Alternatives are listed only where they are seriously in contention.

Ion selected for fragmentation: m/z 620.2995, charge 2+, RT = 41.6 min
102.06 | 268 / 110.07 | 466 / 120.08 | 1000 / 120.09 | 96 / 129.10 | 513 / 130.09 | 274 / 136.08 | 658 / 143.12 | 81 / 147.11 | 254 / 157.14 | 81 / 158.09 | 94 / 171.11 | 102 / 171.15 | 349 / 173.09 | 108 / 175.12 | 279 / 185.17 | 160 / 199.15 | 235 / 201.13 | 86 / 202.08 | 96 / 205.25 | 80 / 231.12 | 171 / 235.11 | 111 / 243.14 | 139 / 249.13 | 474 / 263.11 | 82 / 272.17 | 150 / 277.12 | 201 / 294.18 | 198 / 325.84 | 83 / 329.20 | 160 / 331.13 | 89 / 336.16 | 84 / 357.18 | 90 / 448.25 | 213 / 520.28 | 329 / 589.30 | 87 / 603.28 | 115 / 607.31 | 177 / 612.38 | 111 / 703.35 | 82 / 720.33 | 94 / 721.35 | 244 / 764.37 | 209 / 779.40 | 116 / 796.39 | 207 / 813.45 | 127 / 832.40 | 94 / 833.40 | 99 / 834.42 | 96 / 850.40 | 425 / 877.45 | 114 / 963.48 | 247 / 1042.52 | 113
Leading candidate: EFLENSPEFK - 99%
Modified residues: none; Chemical formula: C57H82N12O19; Intensity explained: 51%; Bond coverage: 7 of 9; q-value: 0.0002; Protein match: Protein MRG3-like (YKL133C, P36066); Organism: Saccharomyces cerevisiae; Order not fixed by the main ion series: E1-F2, P7-E8
Peak assignments: [(102.06, "a_1"), (120.08, "Imm-F"), (129.10, "y_1-H2O"), (130.09, "y_1-NH3"), (147.11, "y_1"), (202.08, "internal NS"), (243.14, "internal LE"), (249.13, "a_2"), (277.12, "b_2"), (294.18, "y_2"), (357.18, "internal LEN"), (520.28, "y_4"), (589.30, "y_5-H2O"), (607.31, "y_5"), (703.35, "y_6-H2O"), (720.33, "b_6"), (721.35, "y_6"), (832.40, "y_7-H2O"), (833.40, "y_7-H2O M+1"), (850.40, "y_7"), (963.48, "y_8")]

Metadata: Species of origin: Saccharomyces cerevisiae. Experimental condition: material: mitochondria; genotype: fmp40 deletion; method: Orbitrap Exploris 480, DDA positive mode. The peptides result from digestion with trypsin. Fragmentation technique: HCD.